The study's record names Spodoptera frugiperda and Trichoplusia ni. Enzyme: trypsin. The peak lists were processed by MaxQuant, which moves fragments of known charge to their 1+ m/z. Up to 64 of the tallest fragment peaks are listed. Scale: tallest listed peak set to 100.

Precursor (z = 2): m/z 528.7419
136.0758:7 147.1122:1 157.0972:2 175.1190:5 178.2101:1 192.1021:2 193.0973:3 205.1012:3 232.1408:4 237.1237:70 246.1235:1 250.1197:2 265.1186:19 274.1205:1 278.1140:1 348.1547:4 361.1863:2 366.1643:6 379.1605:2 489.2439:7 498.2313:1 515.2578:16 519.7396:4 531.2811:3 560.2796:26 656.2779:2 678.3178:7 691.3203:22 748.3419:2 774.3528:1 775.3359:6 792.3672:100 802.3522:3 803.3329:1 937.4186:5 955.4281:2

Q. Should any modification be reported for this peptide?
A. No, none to report.

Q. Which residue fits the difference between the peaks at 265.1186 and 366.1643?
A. Here the gap is 101.0457, a match for threonine (T) with its residue mass of 101.0477.

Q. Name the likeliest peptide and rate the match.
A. TYTMAQEGR
Est. probability: 99%

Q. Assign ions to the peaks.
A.
175.1190,y1
232.1408,y2
361.1863,y3
489.2439,y4
560.2796,y5
691.3203,y6
792.3672,y7
955.4281,y8
265.1186,b2
366.1643,b3
774.3528,y7-H2O
775.3359,y7-NH3
937.4186,y8-H2O
348.1547,b3-H2O
237.1237,a2
519.7396,p-H2O++
136.0758,imm Y

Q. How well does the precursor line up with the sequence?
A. Error in ppm: -1.3 (calculated m/z 528.7426).

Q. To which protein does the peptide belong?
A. Phosphatidylinositol 4-phosphate 3-kinase C2 domain-containing subunit alpha isoform X1 (LOC118263246, A0A9R0EFQ0, Spodoptera frugiperda), residues 1553 to 1561; the same sequence is also encoded elsewhere (other genes: 2).

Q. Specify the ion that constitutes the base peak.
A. It is y7 at m/z 792.3672: the last 7 residues (TMAQEGR), charge 1+.

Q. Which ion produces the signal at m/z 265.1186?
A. You are looking at b2 at m/z 265.1186, which corresponds to the first 2 residues (TY), charge 1+.